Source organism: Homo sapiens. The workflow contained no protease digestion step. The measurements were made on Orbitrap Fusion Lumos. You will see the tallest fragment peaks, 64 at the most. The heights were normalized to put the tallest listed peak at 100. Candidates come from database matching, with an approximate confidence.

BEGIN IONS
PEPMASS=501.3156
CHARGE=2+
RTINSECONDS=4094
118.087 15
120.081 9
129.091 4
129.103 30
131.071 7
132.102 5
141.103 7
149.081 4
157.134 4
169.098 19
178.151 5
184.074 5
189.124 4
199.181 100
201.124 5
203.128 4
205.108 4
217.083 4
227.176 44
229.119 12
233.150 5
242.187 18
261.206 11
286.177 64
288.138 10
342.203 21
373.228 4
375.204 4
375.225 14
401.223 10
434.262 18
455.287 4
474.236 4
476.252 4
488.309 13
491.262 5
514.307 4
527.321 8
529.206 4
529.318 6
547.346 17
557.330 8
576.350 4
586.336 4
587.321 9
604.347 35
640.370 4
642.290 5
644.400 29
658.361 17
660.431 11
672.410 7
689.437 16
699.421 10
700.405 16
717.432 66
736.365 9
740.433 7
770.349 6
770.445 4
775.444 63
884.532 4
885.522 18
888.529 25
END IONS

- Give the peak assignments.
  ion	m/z
y1 +V	118.087
y4 +KST	434.262
y5 +I	547.346
y6 +I	660.431
b2 +LL	227.176
b3 +D	342.203
b4 +I	455.287
y2-H2O	201.124
a2	199.181

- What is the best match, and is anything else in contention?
  1. LLDIIKSTV (confidence 99%)

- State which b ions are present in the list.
  b2, b3 and b4.

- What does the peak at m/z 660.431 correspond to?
  m/z 660.431 is identified as y6, representing the last 6 residues (IIKSTV), charge 1+.